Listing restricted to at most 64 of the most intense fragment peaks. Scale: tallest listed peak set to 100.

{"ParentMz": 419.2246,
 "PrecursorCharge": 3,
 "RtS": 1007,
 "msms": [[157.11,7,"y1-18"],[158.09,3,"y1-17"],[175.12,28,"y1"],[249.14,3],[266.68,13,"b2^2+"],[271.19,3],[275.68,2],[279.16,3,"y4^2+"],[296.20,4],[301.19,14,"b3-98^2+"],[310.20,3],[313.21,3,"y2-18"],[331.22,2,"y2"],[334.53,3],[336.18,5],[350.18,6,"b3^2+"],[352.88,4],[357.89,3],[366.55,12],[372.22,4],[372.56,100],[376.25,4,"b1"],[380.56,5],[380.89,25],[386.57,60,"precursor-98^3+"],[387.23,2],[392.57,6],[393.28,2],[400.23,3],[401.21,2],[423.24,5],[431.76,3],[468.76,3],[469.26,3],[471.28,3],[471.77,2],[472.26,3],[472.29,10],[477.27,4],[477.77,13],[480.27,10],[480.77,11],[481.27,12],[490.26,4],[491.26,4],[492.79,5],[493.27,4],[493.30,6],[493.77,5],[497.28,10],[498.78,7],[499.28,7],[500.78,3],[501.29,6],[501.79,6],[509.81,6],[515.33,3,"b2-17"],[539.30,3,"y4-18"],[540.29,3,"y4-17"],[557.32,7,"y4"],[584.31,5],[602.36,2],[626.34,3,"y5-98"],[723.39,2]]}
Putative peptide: [TMTpro]-ARS[Phospho]PERR
How sure: confident
Modifications: a TMTpro tag on the N-terminus and phosphorylation on S3
Formula: C42[13C]7H88N17[15N]2O17P
Share of listed intensity explained: 31%
Bonds covered: 5 of 6
Protein match: Membrane-associated guanylate kinase, WW and PDZ domain-containing protein 1 (MAGI1, Q96QZ7)
Protein positions: 1433-1439
Observed mass: 1254.652 Da

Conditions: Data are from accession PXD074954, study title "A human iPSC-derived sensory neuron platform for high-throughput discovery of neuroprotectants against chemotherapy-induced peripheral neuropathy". Species sampled: Homo sapiens. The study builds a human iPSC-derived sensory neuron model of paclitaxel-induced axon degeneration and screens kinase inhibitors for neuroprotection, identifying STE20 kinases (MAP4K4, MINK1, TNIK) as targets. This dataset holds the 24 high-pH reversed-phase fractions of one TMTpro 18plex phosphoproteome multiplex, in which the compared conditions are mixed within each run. Experimental condition: run type: fraction series; extract: Fe-NTA phosphopeptide enrichment; fraction: 21. Peptides were generated by digestion with trypsin. Acquisition details: instrument Orbitrap Ascend, fragmentation HCD.